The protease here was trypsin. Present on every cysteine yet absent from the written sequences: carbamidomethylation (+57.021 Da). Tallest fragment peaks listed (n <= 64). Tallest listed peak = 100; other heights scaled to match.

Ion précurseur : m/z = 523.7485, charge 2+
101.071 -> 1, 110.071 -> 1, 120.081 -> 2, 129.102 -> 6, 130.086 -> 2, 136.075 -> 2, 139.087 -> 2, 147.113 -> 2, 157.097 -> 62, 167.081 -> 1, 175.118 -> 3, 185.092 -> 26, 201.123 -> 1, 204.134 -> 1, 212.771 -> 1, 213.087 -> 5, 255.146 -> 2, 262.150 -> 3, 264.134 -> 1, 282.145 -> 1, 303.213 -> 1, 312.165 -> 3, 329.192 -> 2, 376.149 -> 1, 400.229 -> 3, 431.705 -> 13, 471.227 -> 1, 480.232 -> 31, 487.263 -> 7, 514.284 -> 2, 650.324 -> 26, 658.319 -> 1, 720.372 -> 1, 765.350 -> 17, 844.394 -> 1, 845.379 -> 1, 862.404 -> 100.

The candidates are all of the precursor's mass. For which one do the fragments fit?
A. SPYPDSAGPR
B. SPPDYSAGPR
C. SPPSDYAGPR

Answer: B (SPPDYSAGPR).

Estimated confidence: 0.99
Fragment annotation: 136.075 = imm. Y | 157.097 = a2 | 167.081 = b2-H2O | 175.118 = y1 | 185.092 = b2 | 213.087 = int PD | 255.146 = y2-NH3 | 264.134 = b3-H2O | 282.145 = b3 | 312.165 = y3-NH3 | 329.192 = y3 | 376.149 = int PDY | 400.229 = y4 | 431.705 = y8^2 | 471.227 = y9-H2O^2 | 480.232 = y9^2 | 487.263 = y5 | 650.324 = y6 | 765.350 = y7 | 844.394 = y8-H2O | 845.379 = y8-NH3 | 862.404 = y8